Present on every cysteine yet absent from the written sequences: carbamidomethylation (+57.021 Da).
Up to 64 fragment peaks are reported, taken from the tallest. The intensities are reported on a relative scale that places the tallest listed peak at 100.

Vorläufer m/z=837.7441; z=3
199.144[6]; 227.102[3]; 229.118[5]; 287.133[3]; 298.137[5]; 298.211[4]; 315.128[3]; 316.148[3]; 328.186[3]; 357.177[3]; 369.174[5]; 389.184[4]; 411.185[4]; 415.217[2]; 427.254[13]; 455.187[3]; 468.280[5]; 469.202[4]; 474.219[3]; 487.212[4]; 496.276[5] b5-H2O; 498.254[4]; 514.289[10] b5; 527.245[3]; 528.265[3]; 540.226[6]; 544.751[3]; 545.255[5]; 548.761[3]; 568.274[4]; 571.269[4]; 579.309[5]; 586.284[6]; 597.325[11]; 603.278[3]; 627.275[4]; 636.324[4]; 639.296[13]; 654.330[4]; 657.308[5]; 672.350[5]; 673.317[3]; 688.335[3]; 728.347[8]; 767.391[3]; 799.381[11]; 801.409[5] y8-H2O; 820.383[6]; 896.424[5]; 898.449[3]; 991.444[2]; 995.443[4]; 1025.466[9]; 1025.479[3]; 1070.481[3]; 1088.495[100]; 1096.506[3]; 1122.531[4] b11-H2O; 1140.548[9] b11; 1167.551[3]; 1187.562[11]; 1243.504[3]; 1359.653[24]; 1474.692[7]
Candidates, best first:
1. TTTPIPNNETAPEAAPSTIEEAAVS (tentative)
Precursor neutral mass: 2510.210 Da

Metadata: Taxon: Schaalia odontolytica. Experimental condition: material: cell wall; medium: brain heart infusion (BHI) broth; time: 24 h growth; extract: mutanolysin-released cell wall proteins. Protease for the digest: trypsin. Run on Orbitrap Fusion.